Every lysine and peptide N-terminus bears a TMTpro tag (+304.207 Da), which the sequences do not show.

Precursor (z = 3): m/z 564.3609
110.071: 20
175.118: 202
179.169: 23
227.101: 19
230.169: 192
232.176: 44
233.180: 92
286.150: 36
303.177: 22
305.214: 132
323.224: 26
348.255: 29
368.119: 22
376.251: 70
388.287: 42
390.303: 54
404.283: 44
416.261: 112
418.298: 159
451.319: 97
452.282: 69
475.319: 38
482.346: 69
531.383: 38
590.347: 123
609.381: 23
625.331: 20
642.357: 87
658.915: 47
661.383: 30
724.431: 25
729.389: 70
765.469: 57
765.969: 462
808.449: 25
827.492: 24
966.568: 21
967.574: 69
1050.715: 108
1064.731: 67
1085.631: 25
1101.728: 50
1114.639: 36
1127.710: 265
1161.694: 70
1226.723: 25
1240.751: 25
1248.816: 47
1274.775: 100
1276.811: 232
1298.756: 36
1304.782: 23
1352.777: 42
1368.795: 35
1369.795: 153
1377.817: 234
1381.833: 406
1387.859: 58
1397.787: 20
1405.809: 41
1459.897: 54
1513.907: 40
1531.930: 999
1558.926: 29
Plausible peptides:
- AVDAFKK (prob. 0.90)
Modified residues: only the fixed ones
Theoretical neutral mass: 1690.0599 Da
Intensity explained: 10%
Cleavages seen: 6 of 6
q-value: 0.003
From protein: UNC93-like protein MFSD11 (Mfsd11, Q8BJ51)
Protein's organism: Mus musculus
Order taken from the database: none
Ion assignments:
| m/z | ion |
|---|---|
| 451.319 | y1 |
| 1101.728 | y4 |
| 376.251 | b1 |
| 475.319 | b2 |
| 590.347 | b3 |
| 661.383 | b4 |
| 808.449 | b5 |
| 1240.751 | b6 |
| 348.255 | a1 |
| 305.214 | tag ion |

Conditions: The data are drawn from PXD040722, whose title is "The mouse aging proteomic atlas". The origin of the sample is Mus musculus. Conditions of this sample: strain: C57BL/6J; genotype: wild type; mixed in run: ages 6, 15, 24 and 30 months. Proteins were proteolysed with trypsin. Measurements were performed with Orbitrap Fusion Lumos as the instrument.